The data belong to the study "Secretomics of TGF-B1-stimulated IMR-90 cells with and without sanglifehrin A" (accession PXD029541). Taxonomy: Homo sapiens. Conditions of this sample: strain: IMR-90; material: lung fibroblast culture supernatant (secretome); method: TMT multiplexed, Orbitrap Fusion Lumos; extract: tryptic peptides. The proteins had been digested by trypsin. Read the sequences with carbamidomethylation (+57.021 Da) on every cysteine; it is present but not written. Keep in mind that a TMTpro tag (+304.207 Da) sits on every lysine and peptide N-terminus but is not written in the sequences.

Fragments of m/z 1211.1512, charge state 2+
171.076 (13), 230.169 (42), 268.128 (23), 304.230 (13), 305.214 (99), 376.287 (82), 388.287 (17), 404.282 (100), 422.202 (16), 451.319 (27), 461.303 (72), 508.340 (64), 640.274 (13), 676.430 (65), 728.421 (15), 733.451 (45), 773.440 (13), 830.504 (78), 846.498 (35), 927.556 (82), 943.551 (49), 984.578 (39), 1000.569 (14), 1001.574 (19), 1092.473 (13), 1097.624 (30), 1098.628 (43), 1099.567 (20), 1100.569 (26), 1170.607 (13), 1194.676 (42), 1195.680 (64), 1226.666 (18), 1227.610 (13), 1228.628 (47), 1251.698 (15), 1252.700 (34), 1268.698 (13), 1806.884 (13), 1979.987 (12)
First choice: VGPP[Oxidation]GP[Oxidation]SGNAGPPGPP[Oxidation]GPAGK
Estimated probability: 45%
Alternatives: VGPP[Oxidation]GP[Oxidation]SGNAGPP[Oxidation]GPPGPAGK [20%]; anything else [35%]
The site of the modification is ambiguous.
Interpreted peaks under the best match: 404.282 (b1), 305.214 (cleaved tag), 376.287 (a1), 461.303 (b2), 676.430 (y4), 508.340 (y2), 943.551 (y7), 733.451 (y5), 1194.676 (y10), 846.498 (y6), 1097.624 (y9), 451.319 (y1), 1100.569 (b9 M+1), 268.128 (int GPP[Oxidation]), 1099.567 (b9), 422.202 (int PGPP[Oxidation]G), 1251.698 (y11), 728.421 (b5), 1000.569 (y8), 171.076 (int P[Oxidation]G), 1170.607 (b10)